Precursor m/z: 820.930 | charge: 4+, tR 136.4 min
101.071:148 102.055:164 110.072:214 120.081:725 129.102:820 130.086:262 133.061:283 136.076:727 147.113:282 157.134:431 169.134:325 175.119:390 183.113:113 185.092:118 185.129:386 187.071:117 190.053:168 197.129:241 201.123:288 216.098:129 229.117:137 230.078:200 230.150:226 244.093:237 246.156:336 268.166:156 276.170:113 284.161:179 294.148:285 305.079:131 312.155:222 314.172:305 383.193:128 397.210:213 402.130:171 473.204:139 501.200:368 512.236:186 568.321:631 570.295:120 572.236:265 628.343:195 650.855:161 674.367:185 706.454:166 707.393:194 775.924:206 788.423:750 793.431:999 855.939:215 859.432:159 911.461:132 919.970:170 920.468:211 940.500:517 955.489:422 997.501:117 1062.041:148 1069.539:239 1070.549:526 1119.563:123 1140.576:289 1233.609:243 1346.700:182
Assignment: ALEVFKQQVDNVAQC(+57.02)HIQLAQSLREEAR 90%
Elemental formula: C140H230N44O45S
Theoretical neutral mass: 3279.6782 Da
Protein match: Proline-serine-threonine phosphatase-interacting protein 2 (PSTPIP2, Q9H939)
Location: 76-103
Interpreted peaks: Imm-F (120.08); y27^3 (1070.55); a2 (157.13); y16^2 (955.49); y1 (175.12); b2 (185.13); y2 (246.16); b3 (314.17); y14^2 (855.94); Imm-H (110.07); y15^2 13C (920.47); y13^2 (775.92); y12^2 (707.39); y15^2 (919.97); Imm-E (102.06); y11^2 (650.86); Imm-Q (101.07); y18^2 (1062.04); y15-NH3^2 (911.46); y19^2 (1119.56)

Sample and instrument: Organism(s): Homo sapiens. Experimental condition: material: peripheral blood mononuclear cells; treatment: inflammatory stimulation; extract: cytoplasmic protein fraction; method: Q Exactive, shotgun LC-MS/MS. Peptides were produced with trypsin as the protease. Precursors were fragmented using HCD.